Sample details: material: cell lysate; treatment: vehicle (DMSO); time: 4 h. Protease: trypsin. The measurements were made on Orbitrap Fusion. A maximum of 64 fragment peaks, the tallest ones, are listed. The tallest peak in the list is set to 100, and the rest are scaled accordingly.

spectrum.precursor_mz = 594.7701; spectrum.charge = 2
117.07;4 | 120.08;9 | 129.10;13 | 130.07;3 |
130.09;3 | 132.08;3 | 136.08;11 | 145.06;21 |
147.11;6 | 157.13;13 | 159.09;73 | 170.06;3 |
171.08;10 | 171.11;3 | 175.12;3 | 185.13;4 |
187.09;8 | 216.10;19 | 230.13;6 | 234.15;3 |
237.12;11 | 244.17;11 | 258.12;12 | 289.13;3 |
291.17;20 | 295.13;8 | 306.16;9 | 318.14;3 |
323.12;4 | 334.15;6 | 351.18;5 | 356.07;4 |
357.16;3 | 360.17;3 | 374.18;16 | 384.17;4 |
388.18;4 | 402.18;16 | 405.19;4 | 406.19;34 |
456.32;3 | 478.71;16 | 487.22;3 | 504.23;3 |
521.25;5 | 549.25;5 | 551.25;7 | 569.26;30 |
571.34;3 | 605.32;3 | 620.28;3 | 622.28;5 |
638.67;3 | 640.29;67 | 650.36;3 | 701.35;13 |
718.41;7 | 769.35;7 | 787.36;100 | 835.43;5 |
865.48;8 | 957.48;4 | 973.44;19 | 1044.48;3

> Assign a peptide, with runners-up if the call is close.
SGAWFAYN(+0.98)GSK
Match confidence: firm, 99%
Close rivals: none

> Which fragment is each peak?
y7+ (787.36), immonium W (159.09), y6+ (640.29), y4+ (406.19), y5+ (569.26), b2+ (145.06), y3+ (291.17), y8+ (973.44), b3+ (216.10), b4+ (402.18), y8-NH3++ (478.71), a4+ (374.18), y1-H2O+ (129.10), AW internal (258.12), immonium Y (136.08), immonium F (120.08), WF-CO internal (306.16), y7-H2O+ (769.35), y10++ (551.25), y1+ (147.11), AW-CO internal (230.13), WF internal (334.15), a5+ (521.25), y6-H2O+ (622.28), b5+ (549.25), y4-H2O+ (388.18), b4-H2O+ (384.17), a2+ (117.07), AWF internal (405.19), y8++ (487.22), y1-NH3+ (130.09), y2+ (234.15), y9+ (1044.48), b6+ (620.28)

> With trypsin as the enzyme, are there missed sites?
None were missed.

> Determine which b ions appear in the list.
b2, b3, b4, b5 and b6.

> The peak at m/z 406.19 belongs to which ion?
The ion at m/z 406.19 is y4+, corresponding to the last 4 residues (NGSK), charge 1+.

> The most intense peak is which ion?
The peak at m/z 787.36 belongs to y7+, i.e. the last 7 residues (FAYNGSK), charge 1+.